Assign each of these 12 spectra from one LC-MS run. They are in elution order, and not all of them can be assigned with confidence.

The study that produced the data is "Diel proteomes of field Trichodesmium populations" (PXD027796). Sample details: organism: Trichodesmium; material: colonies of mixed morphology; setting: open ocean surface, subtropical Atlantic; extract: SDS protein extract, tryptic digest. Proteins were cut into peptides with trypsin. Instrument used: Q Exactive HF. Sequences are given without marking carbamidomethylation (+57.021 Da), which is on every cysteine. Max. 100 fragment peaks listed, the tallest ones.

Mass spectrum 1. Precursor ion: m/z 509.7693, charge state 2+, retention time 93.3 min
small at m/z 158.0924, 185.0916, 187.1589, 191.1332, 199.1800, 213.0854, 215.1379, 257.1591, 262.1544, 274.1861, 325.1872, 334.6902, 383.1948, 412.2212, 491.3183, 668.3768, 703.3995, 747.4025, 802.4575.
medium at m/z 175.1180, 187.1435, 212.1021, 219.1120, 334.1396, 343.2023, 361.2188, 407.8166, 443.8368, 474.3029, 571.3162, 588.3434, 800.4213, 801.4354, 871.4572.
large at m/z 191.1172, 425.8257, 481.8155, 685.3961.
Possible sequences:
#1 FANPDLSVR (95%)
PTMs: none; Monoisotopic mass: 1017.5243 Da; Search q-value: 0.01
Fragment assignments:
| m/z | ion |
|---|---|
| 158.0924 | y1-17 |
| 175.1180 | y1 |
| 191.1172 | a2 |
| 219.1120 | b2 |
| 257.1591 | y2-17 |
| 274.1861 | y2 |
| 334.6902 | y6-18(2+) |
| 361.2188 | y3 |
| 474.3029 | y4 |
| 571.3162 | y5-18 |
| 800.4213 | y7 |
| 871.4572 | y8 |

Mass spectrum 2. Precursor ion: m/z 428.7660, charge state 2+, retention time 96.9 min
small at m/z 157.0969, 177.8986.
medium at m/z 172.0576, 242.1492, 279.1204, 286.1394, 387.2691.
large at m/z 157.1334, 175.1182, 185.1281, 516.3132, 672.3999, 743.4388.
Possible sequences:
#1 IAGVEVLR (95%)
PTMs: none; Monoisotopic mass: 855.5178 Da; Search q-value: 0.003
Fragment assignments:
| m/z | ion |
|---|---|
| 157.0969 | internal GV |
| 157.1334 | a2 |
| 175.1182 | y1 |
| 185.1281 | b2 |
| 242.1492 | b3 |
| 286.1394 | internal GVE |
| 387.2691 | y3 |
| 516.3132 | y4 |
| 672.3999 | y6 |
| 743.4388 | y7 |

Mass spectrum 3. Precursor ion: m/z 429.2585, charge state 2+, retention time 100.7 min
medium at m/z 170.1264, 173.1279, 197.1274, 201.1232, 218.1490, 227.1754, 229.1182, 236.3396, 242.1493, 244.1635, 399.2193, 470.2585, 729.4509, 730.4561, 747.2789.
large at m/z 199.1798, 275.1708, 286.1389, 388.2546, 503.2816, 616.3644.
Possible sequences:
#1 GALIDIGAK (95%)
PTMs: none; Monoisotopic mass: 856.5018 Da; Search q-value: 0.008
Fragment assignments:
| m/z | ion |
|---|---|
| 199.1798 | internal LI-28 |
| 201.1232 | y2-17 |
| 218.1490 | y2 |
| 227.1754 | internal LI |
| 229.1182 | internal ID |
| 242.1493 | b3 |
| 275.1708 | y3 |
| 286.1389 | internal DIG |
| 388.2546 | y4 |
| 470.2585 | b5 |
| 503.2816 | y5 |
| 616.3644 | y6 |
| 729.4509 | y7 |

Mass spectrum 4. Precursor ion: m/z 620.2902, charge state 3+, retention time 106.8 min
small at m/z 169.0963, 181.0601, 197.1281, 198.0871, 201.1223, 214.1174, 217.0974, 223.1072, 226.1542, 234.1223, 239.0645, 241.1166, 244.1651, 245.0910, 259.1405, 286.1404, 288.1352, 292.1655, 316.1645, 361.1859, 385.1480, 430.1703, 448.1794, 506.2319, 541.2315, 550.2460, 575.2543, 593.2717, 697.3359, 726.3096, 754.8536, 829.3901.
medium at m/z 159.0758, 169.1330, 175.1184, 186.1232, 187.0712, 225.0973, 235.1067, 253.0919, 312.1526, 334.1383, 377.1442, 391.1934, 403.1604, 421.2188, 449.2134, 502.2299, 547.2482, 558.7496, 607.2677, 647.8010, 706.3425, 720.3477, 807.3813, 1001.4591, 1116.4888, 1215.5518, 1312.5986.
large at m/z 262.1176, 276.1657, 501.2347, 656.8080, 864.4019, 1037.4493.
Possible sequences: no confident match

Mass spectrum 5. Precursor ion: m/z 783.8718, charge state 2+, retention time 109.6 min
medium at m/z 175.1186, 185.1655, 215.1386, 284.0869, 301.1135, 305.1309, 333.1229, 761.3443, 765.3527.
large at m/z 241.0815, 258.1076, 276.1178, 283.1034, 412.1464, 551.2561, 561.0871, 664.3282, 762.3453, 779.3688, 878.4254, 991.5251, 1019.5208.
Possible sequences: no reliable match

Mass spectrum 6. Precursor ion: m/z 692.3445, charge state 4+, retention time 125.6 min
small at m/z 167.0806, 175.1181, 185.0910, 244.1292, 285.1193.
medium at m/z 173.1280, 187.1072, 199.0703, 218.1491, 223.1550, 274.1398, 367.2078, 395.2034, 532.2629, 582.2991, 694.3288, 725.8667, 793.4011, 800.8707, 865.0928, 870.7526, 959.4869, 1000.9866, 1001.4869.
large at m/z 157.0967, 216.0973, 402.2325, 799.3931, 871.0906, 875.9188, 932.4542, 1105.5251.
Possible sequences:
#1 GVSQSLGHHIANDTVRDWVYEPSAK (90%)
PTMs: none; Monoisotopic mass: 2765.3521 Da; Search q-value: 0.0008
Fragment assignments:
| m/z | ion |
|---|---|
| 157.0967 | b2 |
| 167.0806 | internal PS-18 |
| 185.0910 | internal PS |
| 187.1072 | internal VS |
| 216.0973 | internal SQ |
| 218.1491 | y2 |
| 244.1292 | b3 |
| 395.2034 | internal SLGH |
| 402.2325 | y4 |
| 694.3288 | y6 |
| 725.8667 | y12(2+) |
| 793.4011 | y7 |
| 870.7526 | y23(3+) |
| 875.9188 | y15(2+) |
| 932.4542 | y16(2+) |
| 1000.9866 | y17(2+) |
| 1001.4869 | y17(2+) isotope |

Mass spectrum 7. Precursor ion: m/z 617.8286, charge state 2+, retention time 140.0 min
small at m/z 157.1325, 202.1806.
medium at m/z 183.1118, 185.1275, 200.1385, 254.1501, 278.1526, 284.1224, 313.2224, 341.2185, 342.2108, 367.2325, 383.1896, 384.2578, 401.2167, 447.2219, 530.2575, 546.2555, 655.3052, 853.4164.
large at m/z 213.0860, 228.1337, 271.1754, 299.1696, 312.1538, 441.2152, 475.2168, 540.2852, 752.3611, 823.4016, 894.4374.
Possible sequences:
#1 GGLLAAPDVYMK (99%)
PTMs: none; Monoisotopic mass: 1233.6427 Da; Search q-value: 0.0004
Fragment assignments:
| m/z | ion |
|---|---|
| 157.1325 | internal LA-28 |
| 185.1275 | internal LA |
| 200.1385 | a3 |
| 213.0860 | internal PD |
| 228.1337 | b3 |
| 278.1526 | y2 |
| 284.1224 | internal APD |
| 312.1538 | internal PDV |
| 313.2224 | a4 |
| 341.2185 | b4 |
| 383.1896 | internal APDV |
| 441.2152 | y3 |
| 475.2168 | internal PDVY |
| 540.2852 | y4 |
| 655.3052 | y5 |
| 752.3611 | y6 |
| 823.4016 | y7 |
| 894.4374 | y8 |

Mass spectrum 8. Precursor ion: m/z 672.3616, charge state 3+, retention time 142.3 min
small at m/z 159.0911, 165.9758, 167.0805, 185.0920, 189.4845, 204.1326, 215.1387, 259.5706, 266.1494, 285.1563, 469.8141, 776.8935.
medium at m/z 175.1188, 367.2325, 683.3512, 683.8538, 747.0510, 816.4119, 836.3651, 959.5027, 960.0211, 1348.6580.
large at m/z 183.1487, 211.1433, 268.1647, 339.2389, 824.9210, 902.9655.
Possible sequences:
#1 PIGVPSVPYRLPGSQYER (90%)
PTMs: none; Monoisotopic mass: 2014.0636 Da; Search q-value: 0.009
Fragment assignments:
| m/z | ion |
|---|---|
| 167.0805 | internal PS-18 |
| 175.1188 | y1 |
| 183.1487 | a2 |
| 185.0920 | internal PS |
| 211.1433 | b2 |
| 268.1647 | b3 |
| 339.2389 | a4 |
| 367.2325 | b4 |
| 683.3512 | y11(2+) |
| 683.8538 | y11(2+) isotope |
| 816.4119 | y14-17(2+) |
| 824.9210 | y14(2+) |
| 902.9655 | y16(2+) |
| 959.5027 | y17(2+) |
| 1348.6580 | y11-17 |

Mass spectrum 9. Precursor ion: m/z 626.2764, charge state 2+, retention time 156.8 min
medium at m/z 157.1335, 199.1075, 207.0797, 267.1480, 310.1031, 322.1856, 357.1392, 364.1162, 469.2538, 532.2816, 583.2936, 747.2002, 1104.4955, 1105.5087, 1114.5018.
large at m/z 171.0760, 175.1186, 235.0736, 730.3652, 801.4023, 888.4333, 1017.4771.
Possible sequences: no confident match

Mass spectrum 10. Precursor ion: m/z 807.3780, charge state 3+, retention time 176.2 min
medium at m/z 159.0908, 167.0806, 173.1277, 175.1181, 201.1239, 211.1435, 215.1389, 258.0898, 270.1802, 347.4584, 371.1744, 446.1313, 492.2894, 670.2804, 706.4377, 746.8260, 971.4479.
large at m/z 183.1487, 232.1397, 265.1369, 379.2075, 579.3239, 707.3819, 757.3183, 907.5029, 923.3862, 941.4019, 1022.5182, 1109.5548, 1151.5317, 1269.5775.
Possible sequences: not identified

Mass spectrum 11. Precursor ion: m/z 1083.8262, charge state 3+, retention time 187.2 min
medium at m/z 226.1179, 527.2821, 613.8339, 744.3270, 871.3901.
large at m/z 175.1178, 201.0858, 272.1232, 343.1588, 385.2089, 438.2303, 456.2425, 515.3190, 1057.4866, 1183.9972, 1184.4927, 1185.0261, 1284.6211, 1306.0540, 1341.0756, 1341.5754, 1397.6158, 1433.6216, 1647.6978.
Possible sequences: no confident match

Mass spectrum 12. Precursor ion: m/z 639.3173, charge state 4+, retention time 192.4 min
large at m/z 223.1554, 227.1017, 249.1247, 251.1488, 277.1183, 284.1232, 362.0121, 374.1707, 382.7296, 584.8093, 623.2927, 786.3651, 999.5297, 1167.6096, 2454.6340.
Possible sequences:
#1 HLGWEYPEFEVPPDALSHFRK (60%)
#2 none of these (40%)
Fragment assignments:
| m/z | ion |
|---|---|
| 223.1554 | a2 |
| 227.1017 | internal PE |
| 249.1247 | internal EF-28 |
| 251.1488 | b2 |
| 277.1183 | internal EF |
| 284.1232 | internal PDA |
| 374.1707 | internal PEF |
| 623.2927 | b5 |
| 786.3651 | b6 |
| 1167.6096 | y10 |